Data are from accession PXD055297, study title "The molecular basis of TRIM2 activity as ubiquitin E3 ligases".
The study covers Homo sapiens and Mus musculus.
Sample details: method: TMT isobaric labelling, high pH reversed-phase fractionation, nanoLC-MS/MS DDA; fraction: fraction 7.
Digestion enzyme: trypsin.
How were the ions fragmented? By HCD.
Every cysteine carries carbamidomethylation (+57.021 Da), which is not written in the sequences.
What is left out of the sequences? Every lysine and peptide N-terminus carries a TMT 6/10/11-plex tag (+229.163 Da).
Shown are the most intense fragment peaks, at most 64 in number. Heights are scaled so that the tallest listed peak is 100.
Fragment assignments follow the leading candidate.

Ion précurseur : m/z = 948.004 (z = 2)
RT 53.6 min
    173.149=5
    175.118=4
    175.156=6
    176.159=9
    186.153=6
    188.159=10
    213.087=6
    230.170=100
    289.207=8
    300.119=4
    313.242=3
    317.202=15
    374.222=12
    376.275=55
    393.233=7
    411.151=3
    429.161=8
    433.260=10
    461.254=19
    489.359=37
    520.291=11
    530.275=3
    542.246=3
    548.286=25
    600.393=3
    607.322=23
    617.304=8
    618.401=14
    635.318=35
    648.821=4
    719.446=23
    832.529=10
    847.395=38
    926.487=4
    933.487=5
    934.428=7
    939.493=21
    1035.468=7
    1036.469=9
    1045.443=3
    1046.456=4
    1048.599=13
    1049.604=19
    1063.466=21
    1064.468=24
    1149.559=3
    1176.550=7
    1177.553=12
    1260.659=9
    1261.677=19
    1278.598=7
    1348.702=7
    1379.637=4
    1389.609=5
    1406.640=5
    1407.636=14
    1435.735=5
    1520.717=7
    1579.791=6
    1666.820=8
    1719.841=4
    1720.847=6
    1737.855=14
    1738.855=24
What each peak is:
- y1 +K, 376.275
- y2 +L, 489.359
- y3 +E, 618.401
- y4 +T, 719.446
- y5 +I, 832.529
- y7 +SE, 1048.599
- b1 +S, 317.202
- b2 +G, 374.222
- b3 +S, 461.254
- b4 +S, 548.286
- b5 +S, 635.318
- b7 +PD, 847.395
- b8 +S, 934.428
- b9 +E, 1063.466
- b10 +I, 1176.550
- b12 +TE, 1406.640
- y3-H2O, 600.393
- b4-H2O, 530.275
- b5-H2O, 617.304
- a1, 289.207
- a3, 433.260
- a4, 520.291
- a5, 607.322
- a9, 1035.468
- p-NH3 2+, 939.493
- internal PD, 213.087
- internal SPD, 300.119
- internal PDSE, 429.161
- internal PDSEI, 542.246
- cleaved tag, 230.170
- a9 isotope, 1036.469
- b9 isotope, 1064.468
Likeliest peptide: SGSSSPDSEITELK
Conf.: 0.99
Not ruled out: none
Elemental formula: C74[13C]8H137N17[15N]2O31 | Calculated monoisotopic mass: 1893.9937 Da | Explained intensity: 70% | Backbone bonds with an ion: 12 of 13